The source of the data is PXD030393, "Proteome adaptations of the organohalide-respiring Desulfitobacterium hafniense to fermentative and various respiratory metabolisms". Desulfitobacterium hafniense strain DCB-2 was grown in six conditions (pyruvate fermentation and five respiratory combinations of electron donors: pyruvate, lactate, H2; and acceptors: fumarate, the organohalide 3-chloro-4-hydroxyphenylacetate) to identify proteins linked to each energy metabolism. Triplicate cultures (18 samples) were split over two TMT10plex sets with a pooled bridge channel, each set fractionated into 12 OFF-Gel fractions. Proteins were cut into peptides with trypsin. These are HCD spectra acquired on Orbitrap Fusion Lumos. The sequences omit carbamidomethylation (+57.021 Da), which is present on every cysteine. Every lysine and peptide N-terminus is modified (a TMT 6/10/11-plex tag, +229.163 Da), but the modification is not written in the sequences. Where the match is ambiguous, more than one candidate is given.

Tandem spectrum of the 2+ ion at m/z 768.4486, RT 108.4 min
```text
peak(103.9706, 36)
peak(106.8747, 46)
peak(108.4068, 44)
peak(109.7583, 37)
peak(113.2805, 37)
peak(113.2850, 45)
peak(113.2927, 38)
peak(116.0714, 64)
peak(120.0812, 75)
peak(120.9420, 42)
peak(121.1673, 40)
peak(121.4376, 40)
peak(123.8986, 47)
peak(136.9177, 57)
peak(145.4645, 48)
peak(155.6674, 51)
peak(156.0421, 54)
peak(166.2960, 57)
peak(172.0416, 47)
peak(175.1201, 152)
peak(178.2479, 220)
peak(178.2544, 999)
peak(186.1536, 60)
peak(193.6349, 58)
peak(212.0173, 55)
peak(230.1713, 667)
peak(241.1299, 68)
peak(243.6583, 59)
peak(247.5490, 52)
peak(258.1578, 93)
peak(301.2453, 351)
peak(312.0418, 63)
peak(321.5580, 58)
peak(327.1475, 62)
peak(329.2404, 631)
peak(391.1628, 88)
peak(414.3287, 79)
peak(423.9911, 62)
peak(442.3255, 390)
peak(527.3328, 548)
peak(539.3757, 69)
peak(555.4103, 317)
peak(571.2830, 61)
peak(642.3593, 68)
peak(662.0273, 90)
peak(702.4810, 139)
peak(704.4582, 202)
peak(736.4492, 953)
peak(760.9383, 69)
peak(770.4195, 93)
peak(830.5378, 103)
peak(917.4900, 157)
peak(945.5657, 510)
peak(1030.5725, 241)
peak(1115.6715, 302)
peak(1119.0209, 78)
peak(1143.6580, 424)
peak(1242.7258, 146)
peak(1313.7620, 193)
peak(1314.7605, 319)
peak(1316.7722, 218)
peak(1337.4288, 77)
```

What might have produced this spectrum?
* VILFQDLGVM[Oxidation]R (confidence 99%)

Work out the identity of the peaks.
F immonium = 120.0812, y1+ = 175.1201, intact tag = 230.1713, y2-CH4SO+ = 258.1578, a1+ = 301.2453, b1+ = 329.2404, FQD internal = 391.1628, a2+ = 414.3287, b2+ = 442.3255, y5-CH4SO+ = 527.3328, b3+ = 555.4103, y6-CH4SO+ = 642.3593, b4+ = 702.4810, precursor-CH4SO++ = 736.4492, y7-CH4SO+ = 770.4195, b5+ = 830.5378, y8-CH4SO+ = 917.4900, b6+ = 945.5657, y9-CH4SO+ = 1030.5725, b8+ = 1115.6715, y10-CH4SO+ = 1143.6580